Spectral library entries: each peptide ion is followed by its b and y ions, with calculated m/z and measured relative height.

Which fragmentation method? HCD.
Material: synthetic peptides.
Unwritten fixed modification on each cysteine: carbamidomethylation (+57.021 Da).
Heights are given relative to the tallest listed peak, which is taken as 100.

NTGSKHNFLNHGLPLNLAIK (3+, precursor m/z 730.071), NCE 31
147.1128 78 y(1)
216.0979 38 b(2)
260.1969 33 y(2)
273.1194 6 b(3)
331.2340 18 y(3)
360.1514 8 b(4)
370.1777 7 b(7)++
443.7119 9 b(8)++
444.3181 8 y(4)
538.3348 36 y(10)++
595.3562 9 y(11)++
625.8049 21 b(11)++
654.3156 39 b(12)++
710.8577 65 b(13)++
759.3840 10 b(14)++
768.4978 100 y(7)
782.4539 12 y(14)++
815.9261 17 b(15)++
850.9834 29 y(15)++
872.9475 65 b(16)++
881.5818 17 y(8)
929.4896 32 b(17)++
938.6033 59 y(9)
965.0081 48 b(18)++
987.0576 28 y(18)++
999.5007 15 b(9)
1113.5436 21 b(10)
1420.7080 12 b(13)

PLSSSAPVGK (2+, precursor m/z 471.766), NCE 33
147.1128 21 y(1)
204.1343 26 y(2)
211.1441 37 b(2)
298.1761 11 b(3)
400.2554 69 y(4)
543.2773 6 b(6)
558.3246 12 y(6)
640.3301 2 b(7)
645.3566 18 y(7)
732.3887 100 y(8)
845.4727 32 y(9)

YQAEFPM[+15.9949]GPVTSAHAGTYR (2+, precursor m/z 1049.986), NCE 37
175.1190 26 y(1)
292.1292 100 b(2)
363.1663 62 b(3)
492.2089 18 b(4)
496.2514 33 y(4)
567.2885 34 y(5)
580.2964 14 y(11)++
608.8071 16 y(12)++
704.3475 42 y(6)
730.8512 15 y(14)++
775.3846 21 y(7)
862.4166 31 y(8)
963.4643 45 y(9)
1159.5854 45 y(11)
1216.6069 57 y(12)
1460.6951 23 y(14)

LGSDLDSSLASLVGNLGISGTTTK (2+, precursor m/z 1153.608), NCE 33
147.1128 6 y(1)
171.1128 12 b(2)
248.1605 14 y(2)
258.1448 6 b(3)
349.2082 13 y(3)
373.1718 45 b(4)
450.2558 12 y(4)
486.2558 13 b(5)
507.2773 35 y(5)
594.3093 88 y(6)
601.2828 27 b(6)
688.3148 7 b(7)
707.3934 19 y(7)
764.4149 62 y(8)
775.3469 13 b(8)
877.4989 27 y(9)
888.4309 6 b(9)
959.4680 8 b(10)
991.5419 20 y(10)
1046.5000 6 b(11)
1048.5634 100 y(11)
1147.6317 49 y(12)
1260.7158 20 y(13)
1347.7478 50 y(14)
1418.7849 34 y(15)
1705.9331 7 y(18)

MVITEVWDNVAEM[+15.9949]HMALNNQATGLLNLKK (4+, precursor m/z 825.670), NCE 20
147.1128 8 y(1)
231.1162 100 b(2)
344.2002 38 b(3)
445.2479 21 b(4)
574.2905 27 b(5)
673.3589 25 b(6)
681.3556 5 y(18)+++
738.0574 3 y(20)+++
776.0717 11 y(21)+++
785.5244 4 y(7)
814.4140 41 y(22)+++
859.4382 10 b(7)
876.4405 100 y(23)+++
886.5720 4 y(8)
909.4633 74 y(24)+++
952.4775 37 y(25)+++
957.0084 6 y(17)++
986.1600 82 y(26)+++
1021.5297 10 y(18)++
1023.8547 74 y(27)+++
1057.0482 9 y(19)++
1163.6039 5 y(21)++
1221.1174 10 y(22)++
1314.1571 9 y(23)++

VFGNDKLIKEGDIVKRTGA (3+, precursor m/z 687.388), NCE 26
247.1441 17 b(2)
372.7400 6 y(7)++
404.2252 4 y(4)
458.7642 16 y(9)++
523.2855 12 y(10)++
532.3202 13 y(5)
533.2354 6 b(5)
572.8217 8 b(10)++
587.3329 12 y(11)++
601.3324 6 b(11)++
631.3886 17 y(6)
643.8750 4 y(12)++
658.8459 17 b(12)++
700.4170 14 y(13)++
715.3879 8 b(13)++
744.4727 11 y(7)
764.4645 18 y(14)++
774.4145 5 b(7)
821.9780 8 y(15)++
859.4996 4 y(8)
878.9995 8 y(16)++
887.4985 10 b(8)
907.5101 100 y(17)++
916.5211 11 y(9)
981.0444 23 y(18)++
1045.5636 8 y(10)

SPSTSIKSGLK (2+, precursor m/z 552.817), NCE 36
147.1128 28 y(1)
185.0921 65 b(2)
260.1969 5 y(2)
272.1241 13 b(3)
317.2183 9 y(3)
366.7343 5 y(7)++
373.1718 6 b(4)
404.2504 44 y(4)
417.2582 8 y(8)++
460.2038 3 b(5)
460.7742 16 y(9)++
509.3006 57 y(10)++
532.3453 37 y(5)
573.2878 1 b(6)
645.4294 22 y(6)
701.3828 1 b(7)
732.4614 53 y(7)
788.4149 2 b(8)
833.5091 52 y(8)
845.4363 3 b(9)
920.5411 100 y(9)
958.5204 4 b(10)
1017.5939 5 y(10)

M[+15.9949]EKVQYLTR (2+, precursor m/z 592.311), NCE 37
175.1190 22 y(1)
276.1666 11 y(2)
277.0853 10 b(2)
389.2507 12 y(3)
405.1802 3 b(3)
454.2716 17 y(7)++
504.2487 5 b(4)
505.2548 1 b(8)++
518.7929 3 y(8)++
552.3140 39 y(4)
680.3726 87 y(5)
779.4410 100 y(6)
795.3705 1 b(6)
907.5359 40 y(7)
1036.5786 10 y(8)

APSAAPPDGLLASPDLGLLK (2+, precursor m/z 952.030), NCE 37
147.1128 36 y(1)
169.0972 54 b(2)
256.1292 75 b(3)
260.1969 33 y(2)
327.1663 100 b(4)
373.2809 14 y(3)
398.2034 31 b(5)
430.3024 23 y(4)
543.3865 51 y(5)
707.3359 14 b(8)
753.4323 43 y(15)++
755.4662 80 y(7)
842.4982 35 y(8)
913.5353 16 y(9)
1026.6194 18 y(10)
1408.8046 15 y(14)
1505.8574 25 y(15)

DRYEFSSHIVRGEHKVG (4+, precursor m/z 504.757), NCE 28
175.1077 21 y(2)
282.6243 4 b(4)++
303.2027 5 y(3)
377.8842 26 y(10)+++
399.6745 4 b(6)++
406.8949 14 y(11)+++
435.9056 14 y(12)+++
441.2512 15 y(8)++
464.2336 6 b(11)+++
484.9284 27 y(13)+++
497.7932 41 y(9)++
511.7200 18 b(8)++
526.2549 5 b(13)+++
564.2413 41 b(4)
566.3227 36 y(10)++
568.2620 6 b(9)++
571.9412 9 b(14)+++
582.2971 9 y(15)+++
609.8387 28 y(11)++
614.6396 100 b(15)+++
653.3547 23 y(12)++
711.3097 15 b(5)
726.8890 6 y(13)++
798.3417 13 b(6)
857.4083 9 b(14)++
885.3737 13 b(7)

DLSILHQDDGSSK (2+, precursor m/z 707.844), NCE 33
147.1128 33 y(1)
229.1183 53 b(2)
234.1448 30 y(2)
316.1503 68 b(3)
321.1768 7 y(3)
378.1983 41 y(4)
429.2344 21 b(4)
437.1885 46 y(8)++
493.2253 30 y(5)
493.7305 30 y(9)++
542.3184 6 b(5)
550.2725 20 y(10)++
591.2753 6 b(11)++
593.7886 46 y(11)++
608.2522 25 y(6)
650.3306 21 y(12)++
679.3774 16 b(6)
736.3108 43 y(7)
807.4359 19 b(7)
873.3697 100 y(8)
922.4629 10 b(8)
986.4537 57 y(9)
1037.4899 11 b(9)
1094.5112 6 b(10)
1099.5378 12 y(10)
1186.5698 21 y(11)